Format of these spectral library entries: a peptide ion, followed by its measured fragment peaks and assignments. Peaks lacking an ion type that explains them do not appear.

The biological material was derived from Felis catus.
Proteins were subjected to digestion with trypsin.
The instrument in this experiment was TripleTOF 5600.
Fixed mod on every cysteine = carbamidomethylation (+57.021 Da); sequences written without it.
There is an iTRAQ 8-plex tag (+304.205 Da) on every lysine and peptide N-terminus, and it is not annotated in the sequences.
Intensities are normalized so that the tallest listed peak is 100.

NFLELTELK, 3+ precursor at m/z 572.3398
• {391.253, 7.2} "a1"
• {419.250, 100.0} "b1"
• {451.317, 86.5} "y1"
• {538.329, 31.7} "a2"
• {564.399, 31.8} "y2"
• {566.321, 94.0} "b2"
• {651.406, 14.5} "a3"
• {675.435, 5.2} "y3-H2O"
• {679.398, 56.8} "b3"
• {693.450, 13.6} "y3"
• {780.454, 14.8} "a4"
• {791.427, 6.4} "b4-NH3"
• {794.484, 17.8} "y4"
• {808.436, 56.3} "b4"
• {921.534, 16.8} "b5"
• {1004.566, 10.5} "b6-H2O"
Confidence in the match: secure

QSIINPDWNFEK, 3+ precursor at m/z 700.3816
• {159.093, 47.7} "W immonium"
• {305.210, 44.6} "tag ion"
• {433.265, 41.3} "b1"
• {451.315, 100.0} "y1"
• {502.296, 17.8} "b2-H2O"
• {520.302, 29.0} "b2"
• {580.354, 25.6} "y2"
• {615.363, 11.4} "b3-H2O"
• {633.378, 23.8} "b3"
• {727.417, 12.6} "y3"
• {746.462, 27.9} "b4"
• {841.475, 10.0} "y4"
• {860.508, 38.4} "b5"
• {1072.575, 9.8} "b7"
Confidence in the match: secure

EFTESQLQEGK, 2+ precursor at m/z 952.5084
• {434.251, 100.0} "b1"
• {451.315, 51.7} "y1"
• {508.340, 34.0} "y2"
• {581.323, 45.3} "b2"
• {664.362, 34.0} "b3-H2O"
• {765.429, 36.8} "y4"
• {793.391, 19.9} "b4-H2O"
• {811.399, 39.8} "b4"
• {898.442, 51.0} "b5"
• {944.008, 17.0} "precursor-NH3++"
• {1006.579, 15.7} "y6"
• {1008.503, 21.4} "b6-H2O"
• {1026.523, 34.0} "b6"
• {1222.667, 26.3} "y8"
• {1267.641, 17.0} "b8"
• {1323.698, 31.2} "y9"
• {1470.750, 22.7} "y10"
Confidence in the match: secure

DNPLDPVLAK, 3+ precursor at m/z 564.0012
• {197.129, 11.1} "PV internal"
• {305.210, 7.4} "tag ion"
• {310.213, 2.9} "PVL internal"
• {312.154, 3.2} "DPV internal"
• {420.238, 29.0} "b1"
• {451.315, 28.6} "y1"
• {506.289, 7.6} "a2"
• {516.271, 3.1} "b2-H2O"
• {517.254, 5.7} "b2-NH3"
• {522.351, 29.8} "y2"
• {534.280, 100.0} "b2"
• {631.332, 5.6} "b3"
• {635.435, 24.8} "y3"
• {716.416, 4.7} "a4"
• {727.391, 1.7} "b4-NH3"
• {734.498, 2.5} "y4"
• {744.422, 8.7} "b4"
• {831.560, 1.1} "y5"
• {841.433, 1.4} "b5-H2O"
• {842.423, 2.4} "b5-NH3"
• {859.445, 45.3} "b5"
• {956.497, 2.2} "b6"
• {1055.561, 1.9} "b7"
Confidence in the match: secure

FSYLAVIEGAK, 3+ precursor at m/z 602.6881
• {136.077, 23.1} "Y immonium"
• {185.165, 12.1} "VI-CO internal"
• {213.160, 7.3} "VI internal"
• {215.138, 8.4} "IE-CO internal"
• {243.133, 11.2} "IE internal"
• {300.155, 6.2} "IEG internal"
• {305.211, 17.9} "tag ion"
• {424.283, 8.5} "a1"
• {451.315, 58.6} "y1"
• {452.278, 49.0} "b1"
• {511.323, 6.9} "a2"
• {521.297, 26.8} "b2-H2O"
• {522.349, 11.1} "y2"
• {539.312, 25.0} "b2"
• {579.366, 45.3} "y3"
• {674.376, 14.1} "a3"
• {684.355, 19.3} "b3-H2O"
• {690.407, 6.9} "y4-H2O"
• {702.371, 95.0} "b3"
• {708.421, 14.4} "y4"
• {815.457, 10.7} "b4"
• {821.516, 8.7} "y5"
• {886.496, 100.0} "b5"
• {985.553, 36.4} "b6"
Confidence in the match: secure

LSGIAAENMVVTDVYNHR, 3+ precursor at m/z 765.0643
• {104.054, 16.3} "M immonium"
• {110.073, 49.9} "H immonium"
• {136.078, 41.3} "Y immonium"
• {158.096, 16.9} "y1-NH3"
• {173.092, 14.2} "AE-CO internal"
• {175.120, 67.7} "y1"
• {201.087, 22.5} "AE internal"
• {244.094, 18.1} "EN internal"
• {295.150, 17.6} "y4++"
• {305.213, 24.8} "tag ion"
• {312.178, 19.7} "y2"
• {315.128, 14.6} "AEN internal"
• {316.153, 17.4} "VTD internal"
• {418.294, 70.0} "b1"
• {426.220, 29.2} "y3"
• {487.315, 20.1} "b2-H2O"
• {505.327, 24.9} "b2"
• {544.347, 16.2} "b3-H2O"
• {562.357, 69.1} "b3"
• {589.277, 37.3} "y4"
• {671.330, 20.4} "y5-NH3"
• {675.441, 96.1} "b4"
• {688.361, 67.0} "y5"
• {746.474, 30.4} "b5"
• {803.388, 24.8} "y6"
• {817.503, 75.1} "b6"
• {904.421, 88.6} "y7"
• {946.537, 62.1} "b7"
• {1003.490, 83.5} "y8"
• {1043.570, 13.3} "b8-NH3"
• {1060.598, 100.0} "b8"
• {1102.578, 27.2} "y9"
• {1191.637, 15.6} "b9"
• {1233.605, 15.3} "y10"
• {1347.633, 12.3} "y11"
Confidence in the match: secure